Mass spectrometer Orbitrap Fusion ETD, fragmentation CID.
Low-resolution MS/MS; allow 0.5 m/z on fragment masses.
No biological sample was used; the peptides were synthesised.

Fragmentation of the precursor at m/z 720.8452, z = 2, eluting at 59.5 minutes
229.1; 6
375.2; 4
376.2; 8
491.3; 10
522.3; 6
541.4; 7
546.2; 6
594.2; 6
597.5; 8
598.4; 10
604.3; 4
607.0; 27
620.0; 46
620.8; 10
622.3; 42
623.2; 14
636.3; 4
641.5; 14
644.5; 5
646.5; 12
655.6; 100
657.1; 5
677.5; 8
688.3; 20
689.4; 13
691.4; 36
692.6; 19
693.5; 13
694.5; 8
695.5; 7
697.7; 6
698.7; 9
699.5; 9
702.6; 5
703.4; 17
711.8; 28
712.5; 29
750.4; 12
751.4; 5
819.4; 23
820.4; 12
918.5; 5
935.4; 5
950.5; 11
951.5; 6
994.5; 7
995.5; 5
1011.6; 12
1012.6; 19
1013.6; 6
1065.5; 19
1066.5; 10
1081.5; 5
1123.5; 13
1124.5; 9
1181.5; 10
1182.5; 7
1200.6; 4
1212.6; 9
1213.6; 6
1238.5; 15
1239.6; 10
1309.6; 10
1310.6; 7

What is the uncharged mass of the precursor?
1439.676 Da. Working: subtract the proton mass 1.00728 from the m/z, then multiply by 2.

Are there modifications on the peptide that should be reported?
No modification to report.

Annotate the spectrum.
691.4 (y(6)) | 819.4 (y(7) +K) | 950.5 (y(8) +M) | 1065.5 (y(9) +D) | 1212.6 (y(10) +F) | 607.0 (y(10)++) | 229.1 (b(2) +DL) | 376.2 (b(3) +F) | 491.3 (b(4) +D) | 622.3 (b(5) +M) | 750.4 (b(6) +K) | 994.5 (b(8) +PF) | 1123.5 (b(9) +E) | 1238.5 (b(10) +D) | 620.0 (b(10)++) | 1309.6 (b(11) +A) | 655.6 (b(11)++) | 604.3 (b(5)-H2O) | 711.8 (precursor-H2O++) | 623.2 (b(5) isotope) | 692.6 (y(6) isotope) | 751.4 (b(6) isotope) | 820.4 (y(7) isotope) | 951.5 (y(8) isotope) | 995.5 (b(8) isotope) | 1066.5 (y(9) isotope) | 1124.5 (b(9) isotope) | 1213.6 (y(10) isotope) | 1239.6 (b(10) isotope) | 1310.6 (b(11) isotope)

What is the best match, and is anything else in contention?
1) DLFDMKPFEDAL | 0.99

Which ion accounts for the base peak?
The identity of the m/z 655.6 peak is b(11)++: the first 11 residues (DLFDMKPFEDA), charge 2+.

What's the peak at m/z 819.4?
Ion y(7) is the peak at m/z 819.4: the last 7 residues (KPFEDAL), charge 1+.

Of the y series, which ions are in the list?
y6, y7, y8, y9 and y10.